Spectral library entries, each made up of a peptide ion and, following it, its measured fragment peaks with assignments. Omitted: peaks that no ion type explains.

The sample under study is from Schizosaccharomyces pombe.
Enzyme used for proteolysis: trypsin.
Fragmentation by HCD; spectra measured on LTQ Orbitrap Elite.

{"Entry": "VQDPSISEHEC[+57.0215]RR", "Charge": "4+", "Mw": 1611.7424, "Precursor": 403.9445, "mz": [185.0917, 211.1069, 213.0847, 228.1322, 244.0917, 246.1286, 282.1068, 300.1187, 343.1602, 362.8414, 379.1783, 424.2031, 443.7013, 462.5447, 478.7032, 487.2173, 527.2458, 543.7595, 578.2684, 587.2739, 626.7953, 635.8009], "ab": [107, 86, 54, 152, 132, 62, 57, 66, 90, 33, 81, 512, 100, 267, 65, 1000, 109, 352, 46, 497, 52, 362], "label": ["int. PS", "b2-17", "int. DP", "b2", "int. QD", "y3(2+)", "int. DPS-18", "int. DPS", "b3", "y8(3+)", "y5(2+)", "y10(3+)", "y6(2+)", "y11(3+)", "y7-17(2+)", "y7(2+)", "b5", "y8(2+)", "y9-18(2+)", "y9(2+)", "y10-18(2+)", "y10(2+)"]}
Probability: 0.99